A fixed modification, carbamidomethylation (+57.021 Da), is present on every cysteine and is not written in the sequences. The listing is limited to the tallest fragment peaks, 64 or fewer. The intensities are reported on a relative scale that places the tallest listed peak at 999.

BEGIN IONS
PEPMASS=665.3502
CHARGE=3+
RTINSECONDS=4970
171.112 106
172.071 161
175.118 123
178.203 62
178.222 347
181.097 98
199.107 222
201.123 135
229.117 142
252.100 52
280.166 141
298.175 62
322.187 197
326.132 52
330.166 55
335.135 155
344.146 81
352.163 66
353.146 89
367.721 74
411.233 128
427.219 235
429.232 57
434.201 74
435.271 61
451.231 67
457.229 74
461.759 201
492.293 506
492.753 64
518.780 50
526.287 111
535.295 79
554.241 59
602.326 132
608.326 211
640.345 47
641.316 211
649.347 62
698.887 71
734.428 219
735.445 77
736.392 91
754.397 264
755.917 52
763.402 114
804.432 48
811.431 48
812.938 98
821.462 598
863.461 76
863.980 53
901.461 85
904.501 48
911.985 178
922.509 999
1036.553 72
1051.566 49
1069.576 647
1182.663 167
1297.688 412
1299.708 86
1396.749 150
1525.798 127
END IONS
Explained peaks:
  171.11 int. GL
  172.07 b2
  175.12 y1
  181.10 int. PT-18
  199.11 int. PT
  201.12 int. TV
  229.12 int. VE
  252.10 b3-17
  280.17 int. PTV-18
  298.18 int. PTV
  322.19 y2
  326.13 int. EVD-18
  330.17 int. TVE
  344.15 int. EVD
  352.16 b4-18
  353.15 b4-17
  367.72 y5(2+)
  411.23 y6(2+)
  427.22 int. PTVE
  429.23 int. TVEV
  435.27 y3
  451.23 b5-18
  457.23 int. EVDL
  461.76 y7(2+)
  492.29 y4
  526.29 y8-18(2+)
  535.30 y8(2+)
  608.33 y15(3+)
  640.35 y10-18(2+)
  641.32 int. PTVEVD
  649.35 y10(2+)
  698.89 y11(2+)
  734.43 y5
  754.40 y12-18(2+)
  763.40 y12(2+)
  804.43 y6-17
  812.94 y13(2+)
  821.46 y6
  863.46 y14(2+)
  901.46 b16-18(2+)
  904.50 y7-18
  911.99 y15(2+)
  922.51 y7
  1051.57 y8-18
  1069.58 y8
  1182.66 y9
  1297.69 y10
  1396.75 y11
  1525.80 y12
Assignment: GNPTVEVDLFTSK[GG]GLFR
Reliability: 99%
Formula: C89H140N24O28; Monoisotopic mass: 1993.0269 Da; Precursor error: +0.9 ppm; Matched intensity: 85%; Bonds covered: 15 of 16; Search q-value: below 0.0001; From protein: Alpha-enolase (ENO1, P06733); Precursor neutral mass: 1993.029 Da; Order not fixed by the main ion series: G1-N2

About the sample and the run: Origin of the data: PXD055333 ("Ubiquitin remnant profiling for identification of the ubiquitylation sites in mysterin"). Origin (species): Homo sapiens. Experimental condition: strain: HEK293T; material: cells; genotype: mysterin RING finger and RZ finger mutant (H4014N/H4509A) overexpression; extract: K-ε-GG ubiquitin remnant peptide enrichment. Cleaved with trypsin. Data were collected with HCD fragmentation on Orbitrap Fusion Lumos.